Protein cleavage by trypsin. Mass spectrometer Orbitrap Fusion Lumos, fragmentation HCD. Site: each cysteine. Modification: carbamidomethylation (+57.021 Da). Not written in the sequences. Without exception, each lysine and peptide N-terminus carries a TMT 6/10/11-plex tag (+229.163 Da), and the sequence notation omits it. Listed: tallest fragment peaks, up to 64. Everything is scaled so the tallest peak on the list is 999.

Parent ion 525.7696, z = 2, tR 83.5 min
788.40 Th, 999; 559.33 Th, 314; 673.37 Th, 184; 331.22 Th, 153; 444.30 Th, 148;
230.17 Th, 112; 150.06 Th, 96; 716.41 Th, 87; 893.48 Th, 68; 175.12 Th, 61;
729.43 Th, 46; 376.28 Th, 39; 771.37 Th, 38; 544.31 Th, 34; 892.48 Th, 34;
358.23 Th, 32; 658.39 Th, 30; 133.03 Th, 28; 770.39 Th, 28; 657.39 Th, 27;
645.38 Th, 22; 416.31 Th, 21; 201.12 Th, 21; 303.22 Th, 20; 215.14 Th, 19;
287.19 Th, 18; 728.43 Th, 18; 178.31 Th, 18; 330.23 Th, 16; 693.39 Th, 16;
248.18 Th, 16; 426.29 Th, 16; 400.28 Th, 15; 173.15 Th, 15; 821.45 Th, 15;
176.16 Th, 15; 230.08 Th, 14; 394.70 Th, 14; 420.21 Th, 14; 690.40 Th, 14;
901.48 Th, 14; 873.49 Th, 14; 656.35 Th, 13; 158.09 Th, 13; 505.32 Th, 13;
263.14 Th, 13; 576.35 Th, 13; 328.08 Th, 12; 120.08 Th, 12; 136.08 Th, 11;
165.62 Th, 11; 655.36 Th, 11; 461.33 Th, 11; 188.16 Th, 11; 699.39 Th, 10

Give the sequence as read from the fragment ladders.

Precursor (2+) at m/z 525.7696: neutral mass 1049.525 Da.

b series (read from the N-terminus; start 1.007, a proton):
b1 331.22: +330.21 = T with the terminal +229.16
b2 444.30: +113.08 = L/I
b3 559.33: +115.03 = D
b4 673.37: +114.04 = N
b5 788.40: +115.03 = D
b6 901.48: +113.08 = L/I
Between the last b ion and the whole peptide (MH+ - H2O): 131.04 = M

Sequence matched: TLDNDIM (theoretical mass 1049.527 Da). Note that the steps do not separate L from I.

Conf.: 0.99
Fragment annotation: y1+ at 150.06, y2+ at 263.14, b1+ at 331.22, b2+ at 444.30, b3+ at 559.33, b4+ at 673.37, b5+ at 788.40, b6+ at 901.48, b2-H2O+ at 426.29, b4-H2O+ at 655.36, b4-NH3+ at 656.35, b5-H2O+ at 770.39, b5-NH3+ at 771.37, a1+ at 303.22, a2+ at 416.31, a4+ at 645.38, a6+ at 873.49, int. DN at 230.08, cleaved tag at 230.17